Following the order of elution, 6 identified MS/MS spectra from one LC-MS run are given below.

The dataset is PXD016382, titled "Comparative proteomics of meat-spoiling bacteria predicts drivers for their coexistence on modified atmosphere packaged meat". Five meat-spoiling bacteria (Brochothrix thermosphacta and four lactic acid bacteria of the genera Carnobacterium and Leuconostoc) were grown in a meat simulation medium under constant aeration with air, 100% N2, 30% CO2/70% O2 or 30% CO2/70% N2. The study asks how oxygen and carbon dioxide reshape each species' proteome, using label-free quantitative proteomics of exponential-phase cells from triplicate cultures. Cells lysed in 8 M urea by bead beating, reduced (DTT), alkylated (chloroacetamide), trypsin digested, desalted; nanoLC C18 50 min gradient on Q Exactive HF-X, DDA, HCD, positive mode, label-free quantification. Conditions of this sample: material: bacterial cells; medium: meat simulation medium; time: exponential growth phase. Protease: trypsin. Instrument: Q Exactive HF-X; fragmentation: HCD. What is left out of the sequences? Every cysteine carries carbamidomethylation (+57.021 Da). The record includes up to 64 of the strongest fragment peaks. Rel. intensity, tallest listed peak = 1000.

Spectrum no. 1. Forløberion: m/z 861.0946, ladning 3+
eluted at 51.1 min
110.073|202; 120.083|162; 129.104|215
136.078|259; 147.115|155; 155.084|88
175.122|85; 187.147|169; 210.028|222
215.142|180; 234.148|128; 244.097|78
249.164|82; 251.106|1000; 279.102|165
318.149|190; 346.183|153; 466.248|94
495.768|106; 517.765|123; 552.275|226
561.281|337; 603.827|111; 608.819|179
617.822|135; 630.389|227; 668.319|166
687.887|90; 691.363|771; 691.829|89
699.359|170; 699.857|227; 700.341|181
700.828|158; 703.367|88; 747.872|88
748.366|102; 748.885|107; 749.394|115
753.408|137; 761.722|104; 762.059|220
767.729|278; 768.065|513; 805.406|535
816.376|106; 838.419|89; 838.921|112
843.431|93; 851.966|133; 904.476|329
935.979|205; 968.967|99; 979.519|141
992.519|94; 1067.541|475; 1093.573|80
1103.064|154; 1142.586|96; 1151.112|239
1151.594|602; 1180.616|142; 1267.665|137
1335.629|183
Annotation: imm H 110.073 | imm F 120.083 | imm Y 136.078 | y1 175.122 | a2 251.106 | b2 279.102 | internal-YPG 318.149 | y6++ 346.183 | y4 466.248 | y6 691.363 | b13-H2O++ 747.872 | y20+++ 767.729 | y20+++ iso1 768.065 | y7 805.406 | y8 904.476 | y16++ 935.979 | y17++ 992.519 | y9 1067.541 | y20-NH3++ 1142.586 | y10 1180.616 | y11 1267.665
Suggested sequence: DYPGYIHTVEHSIYVNPQFSGR picked at isotope +2 - almost certain
Mods: none; Calculated mass: 2578.2241 Da; Explained intensity: 47%

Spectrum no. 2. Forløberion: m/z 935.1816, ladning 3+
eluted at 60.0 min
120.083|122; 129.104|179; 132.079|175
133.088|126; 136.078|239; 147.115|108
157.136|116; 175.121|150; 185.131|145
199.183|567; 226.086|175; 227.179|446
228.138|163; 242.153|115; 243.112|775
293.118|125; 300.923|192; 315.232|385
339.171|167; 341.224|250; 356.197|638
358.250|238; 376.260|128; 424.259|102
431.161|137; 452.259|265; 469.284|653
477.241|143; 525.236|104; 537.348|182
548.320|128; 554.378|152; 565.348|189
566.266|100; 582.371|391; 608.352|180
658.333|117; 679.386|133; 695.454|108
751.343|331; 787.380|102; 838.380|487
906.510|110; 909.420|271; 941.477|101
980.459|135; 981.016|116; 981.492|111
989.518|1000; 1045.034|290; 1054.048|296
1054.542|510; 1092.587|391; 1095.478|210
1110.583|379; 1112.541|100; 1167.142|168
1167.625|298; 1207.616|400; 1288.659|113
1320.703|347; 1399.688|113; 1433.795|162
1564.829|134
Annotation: y1-H2O 129.104 | y1 147.115 | internal-LA-CO 157.136 | internal-LA 185.131 | a2 199.183 | b2 227.179 | internal-LN 228.138 | internal-QL 242.153 | internal-NQ 243.112 | b3 341.224 | internal-LNQ 356.197 | y3-H2O 358.250 | y3 376.260 | b4-NH3 452.259 | b4 469.284 | a5 554.378 | b5-NH3 565.348 | b5 582.371 | y5 608.352 | y6 679.386 | b6 695.454 | y19++ 989.518 | y20-H2O++ 1045.034 | y20++ 1054.048 | y20++ iso1 1054.542 | y10 1092.587 | y21++ 1110.583 | y11 1207.616 | y12 1320.703 | y13 1433.795 | y14 1564.829
Suggested sequence: LLNQLIEPTSGAMLLDGENLATMTKK picked at isotope +2 - almost certain
Mods: none; Calculated mass: 2800.4715 Da; Explained intensity: 64%

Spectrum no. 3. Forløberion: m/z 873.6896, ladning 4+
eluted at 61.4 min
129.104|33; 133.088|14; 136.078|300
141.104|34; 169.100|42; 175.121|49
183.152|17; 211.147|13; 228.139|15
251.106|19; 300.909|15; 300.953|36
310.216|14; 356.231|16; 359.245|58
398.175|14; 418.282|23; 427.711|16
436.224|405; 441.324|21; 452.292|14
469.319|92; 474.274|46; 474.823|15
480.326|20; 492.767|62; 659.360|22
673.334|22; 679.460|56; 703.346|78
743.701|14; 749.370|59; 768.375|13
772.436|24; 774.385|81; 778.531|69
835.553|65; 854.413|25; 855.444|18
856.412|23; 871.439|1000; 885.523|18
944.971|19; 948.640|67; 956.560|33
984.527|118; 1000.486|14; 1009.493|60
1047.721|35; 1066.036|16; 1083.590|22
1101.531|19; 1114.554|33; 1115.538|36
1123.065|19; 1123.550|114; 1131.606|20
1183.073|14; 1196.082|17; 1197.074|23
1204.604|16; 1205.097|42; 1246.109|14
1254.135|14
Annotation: imm Y 136.078 | internal-PA-CO 141.104 | internal-PA 169.100 | y1 175.121 | internal-IP-CO 183.152 | internal-IP 211.147 | internal-LN 228.139 | internal-PIV 310.216 | b3 356.231 | y3 359.245 | internal-PAND 398.175 | b8++ 418.282 | y8-NH3++ 427.711 | y8++ 436.224 | a4 441.324 | b4-NH3 452.292 | b4 469.319 | y4 474.274 | b9++ 474.823 | internal-PIVGI 480.326 | y9++ 492.767 | b6 679.460 | y6 703.346 | y7 774.385 | b7 778.531 | b8 835.553 | y8-NH3 854.413 | y8 871.439 | b17++ 944.971 | b9 948.640 | y9 984.527 | b18-H2O++ 1000.486 | b18++ 1009.493 | b19++ 1066.036 | y10 1083.590 | b20-H2O++ 1114.554 | b20++ 1123.550 | b21-H2O++ 1196.082 | b22-NH3++ 1246.109
Suggested sequence: KLNIPIVGIVDTNCDPDEIDYVIPANDDAIR + an aluminium ion in place of three protons (+23.958 Da) (site open) - highly likely

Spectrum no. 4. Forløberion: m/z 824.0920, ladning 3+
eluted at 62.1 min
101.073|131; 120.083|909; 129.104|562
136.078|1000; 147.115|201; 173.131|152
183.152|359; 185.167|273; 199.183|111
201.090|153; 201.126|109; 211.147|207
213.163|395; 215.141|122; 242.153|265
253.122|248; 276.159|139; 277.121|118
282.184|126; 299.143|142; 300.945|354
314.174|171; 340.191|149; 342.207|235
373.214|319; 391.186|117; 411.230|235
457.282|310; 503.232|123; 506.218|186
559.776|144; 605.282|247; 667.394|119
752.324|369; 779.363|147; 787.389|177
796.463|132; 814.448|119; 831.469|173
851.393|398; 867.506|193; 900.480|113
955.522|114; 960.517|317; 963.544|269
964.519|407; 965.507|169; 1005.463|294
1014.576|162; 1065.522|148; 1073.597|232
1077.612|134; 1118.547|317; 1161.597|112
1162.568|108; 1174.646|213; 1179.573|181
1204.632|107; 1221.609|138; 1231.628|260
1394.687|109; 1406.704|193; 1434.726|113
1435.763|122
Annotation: imm Q 101.073 | imm F 120.083 | y1-H2O 129.104 | y1 147.115 | a2 173.131 | b2 201.126 | y2 276.159 | internal-IEA 314.174 | internal-PIE 340.191 | y3 391.186 | internal-PIEA 411.230 | b4 457.282 | y4 506.218 | y5 605.282 | y6 752.324 | y7-CH4SO 787.389 | b7 796.463 | y7 851.393 | b8 867.506 | y8-CH4SO 900.480 | b9 1014.576 | y9 1065.522 | y10 1179.573
Suggested sequence: SLKQPIEAFFENTLVM(ox)VDDEK picked at isotope +1 - almost certain
Mods: oxidation on M16; Calculated mass: 2468.2145 Da; Explained intensity: 38%

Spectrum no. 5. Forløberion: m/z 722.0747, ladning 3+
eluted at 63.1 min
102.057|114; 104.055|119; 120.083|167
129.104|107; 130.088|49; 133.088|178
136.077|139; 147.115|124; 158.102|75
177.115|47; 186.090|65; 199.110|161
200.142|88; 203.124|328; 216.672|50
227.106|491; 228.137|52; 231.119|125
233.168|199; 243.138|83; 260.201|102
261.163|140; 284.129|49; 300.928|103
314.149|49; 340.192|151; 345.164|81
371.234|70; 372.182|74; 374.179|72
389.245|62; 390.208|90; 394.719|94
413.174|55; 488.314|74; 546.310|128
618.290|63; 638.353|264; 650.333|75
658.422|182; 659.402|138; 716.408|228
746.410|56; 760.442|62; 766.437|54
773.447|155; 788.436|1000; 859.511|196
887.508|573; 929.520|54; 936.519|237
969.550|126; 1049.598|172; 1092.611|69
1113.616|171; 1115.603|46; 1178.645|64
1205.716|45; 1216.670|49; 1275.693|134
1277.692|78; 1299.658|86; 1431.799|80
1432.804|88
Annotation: imm E 102.057 | imm F 120.083 | y1-H2O 129.104 | y1-NH3 130.088 | imm Y 136.077 | y1 147.115 | internal-PE-CO 199.110 | internal-PE 227.106 | internal-LF-CO 233.168 | internal-EI 243.138 | y2 260.201 | internal-LF 261.163 | internal-PEI 340.192 | y3-H2O 371.234 | internal-EIE 372.182 | y3 389.245 | internal-LFE 390.208 | b6++ 394.719 | y4 488.314 | b4 546.310 | y11++ 638.353 | y6 658.422 | b5 659.402 | a6 760.442 | y7 773.447 | b6 788.436 | a7 859.511 | b7 887.508 | y8 936.519 | y9 1049.598 | b9 1113.616 | y10 1178.645 | y11 1275.693
Suggested sequence: RLFEIEVPEIYDGLVEIK picked at isotope +2 - almost certain
Mods: none; Calculated mass: 2161.1671 Da; Explained intensity: 69%

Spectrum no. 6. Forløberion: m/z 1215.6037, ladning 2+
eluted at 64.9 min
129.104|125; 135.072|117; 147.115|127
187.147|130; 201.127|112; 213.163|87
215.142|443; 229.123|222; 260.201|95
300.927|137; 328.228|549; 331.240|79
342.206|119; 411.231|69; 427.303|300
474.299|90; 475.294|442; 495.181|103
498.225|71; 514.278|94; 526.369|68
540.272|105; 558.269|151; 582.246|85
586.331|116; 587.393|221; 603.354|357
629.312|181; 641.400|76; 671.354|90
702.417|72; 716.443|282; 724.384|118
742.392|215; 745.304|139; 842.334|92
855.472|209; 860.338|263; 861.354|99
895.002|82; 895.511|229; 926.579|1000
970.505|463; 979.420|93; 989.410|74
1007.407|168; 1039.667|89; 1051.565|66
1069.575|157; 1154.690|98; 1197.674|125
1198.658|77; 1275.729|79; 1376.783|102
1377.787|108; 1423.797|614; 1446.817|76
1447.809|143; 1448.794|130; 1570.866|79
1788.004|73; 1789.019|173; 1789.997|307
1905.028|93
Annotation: y1-H2O 129.104 | y1 147.115 | a2 201.127 | b2 229.123 | y2 260.201 | y3 331.240 | b3 342.206 | b4-H2O 411.231 | y5 475.294 | internal-PGDDI 498.225 | b5 582.246 | y6-NH3 586.331 | y6 603.354 | y7 716.443 | b6 745.304 | b7-H2O 842.334 | b7 860.338 | y9 926.579 | b8 1007.407 | y10 1039.667 | y11 1154.690 | y14 1423.797 | y15 1570.866
Suggested sequence: DLLSEYDFPGDDIPIIQGSALK, carrying an aluminium ion in place of three protons (+23.958 Da) at an undetermined site - highly likely